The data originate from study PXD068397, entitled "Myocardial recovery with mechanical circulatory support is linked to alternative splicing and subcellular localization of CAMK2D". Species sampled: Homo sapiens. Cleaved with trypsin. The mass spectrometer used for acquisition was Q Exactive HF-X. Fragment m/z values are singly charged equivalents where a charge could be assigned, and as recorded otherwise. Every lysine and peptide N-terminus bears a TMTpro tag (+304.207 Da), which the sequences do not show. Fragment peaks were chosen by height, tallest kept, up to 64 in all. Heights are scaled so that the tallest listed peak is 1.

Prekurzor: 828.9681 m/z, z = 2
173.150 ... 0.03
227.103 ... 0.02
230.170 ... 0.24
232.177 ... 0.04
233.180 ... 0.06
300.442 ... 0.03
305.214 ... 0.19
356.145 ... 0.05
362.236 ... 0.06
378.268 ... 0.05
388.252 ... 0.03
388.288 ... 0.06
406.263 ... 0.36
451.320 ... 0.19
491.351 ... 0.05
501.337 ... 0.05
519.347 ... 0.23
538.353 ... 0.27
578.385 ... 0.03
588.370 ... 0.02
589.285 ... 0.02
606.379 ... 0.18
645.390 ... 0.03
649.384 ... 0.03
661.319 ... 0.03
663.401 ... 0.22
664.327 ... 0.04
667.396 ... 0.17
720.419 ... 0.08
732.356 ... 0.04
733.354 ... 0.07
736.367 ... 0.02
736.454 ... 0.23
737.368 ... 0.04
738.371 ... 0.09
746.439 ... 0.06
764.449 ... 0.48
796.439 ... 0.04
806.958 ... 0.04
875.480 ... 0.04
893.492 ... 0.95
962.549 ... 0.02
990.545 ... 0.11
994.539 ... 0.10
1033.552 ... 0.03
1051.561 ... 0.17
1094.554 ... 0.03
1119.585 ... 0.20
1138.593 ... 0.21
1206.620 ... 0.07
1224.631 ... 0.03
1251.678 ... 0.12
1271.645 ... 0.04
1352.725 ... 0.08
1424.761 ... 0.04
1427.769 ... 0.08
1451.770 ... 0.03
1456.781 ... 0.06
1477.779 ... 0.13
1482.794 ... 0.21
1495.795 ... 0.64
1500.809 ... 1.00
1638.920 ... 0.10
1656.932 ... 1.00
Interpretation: TLSGTPEESK, probability 0.99
Modifications: only the fixed ones
Molecular formula: C59[13C]14H123N13[15N]4O25
Mass error: -0.6 ppm
Intensity explained: 63%
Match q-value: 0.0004
Protein: Isoform 4 of Collagen alpha-3(VI) chain (COL6A3, P12111-4)
Position in protein: 219-228
Organism: Homo sapiens
Order not shown by the fragments: none
Peak annotations:
173.150 ... 0.03 ?
227.103 ... 0.02 internal PE
230.170 ... 0.24 ?
232.177 ... 0.04 ?
233.180 ... 0.06 ?
300.442 ... 0.03 ?
305.214 ... 0.19 tag ion
356.145 ... 0.05 internal PEE
362.236 ... 0.06 ?
378.268 ... 0.05 a1
388.252 ... 0.03 ?
388.288 ... 0.06 ?
406.263 ... 0.36 b1
451.320 ... 0.19 y1
491.351 ... 0.05 a2
501.337 ... 0.05 b2-H2O
519.347 ... 0.23 b2
538.353 ... 0.27 y2
578.385 ... 0.03 a3
588.370 ... 0.02 b3-H2O
589.285 ... 0.02 ?
606.379 ... 0.18 b3
645.390 ... 0.03 b4-H2O
649.384 ... 0.03 y3-H2O
661.319 ... 0.03 ?
663.401 ... 0.22 b4
664.327 ... 0.04 ?
667.396 ... 0.17 y3
720.419 ... 0.08 ?
732.356 ... 0.04 ?
733.354 ... 0.07 ?
736.367 ... 0.02 ?
736.454 ... 0.23 a5
737.368 ... 0.04 ?
738.371 ... 0.09 ?
746.439 ... 0.06 b5-H2O
764.449 ... 0.48 b5
796.439 ... 0.04 y4
806.958 ... 0.04 ?
875.480 ... 0.04 y5-H2O
893.492 ... 0.95 y5
962.549 ... 0.02 a7
990.545 ... 0.11 b7
994.539 ... 0.10 y6
1033.552 ... 0.03 y7-H2O
1051.561 ... 0.17 y7
1094.554 ... 0.03 ?
1119.585 ... 0.20 b8
1138.593 ... 0.21 y8
1206.620 ... 0.07 b9
1224.631 ... 0.03 ?
1251.678 ... 0.12 y9
1271.645 ... 0.04 ?
1352.725 ... 0.08 ?
1424.761 ... 0.04 ?
1427.769 ... 0.08 ?
1451.770 ... 0.03 ?
1456.781 ... 0.06 ?
1477.779 ... 0.13 ?
1482.794 ... 0.21 ?
1495.795 ... 0.64 ?
1500.809 ... 1.00 ?
1638.920 ... 0.10 ?
1656.932 ... 1.00 precursor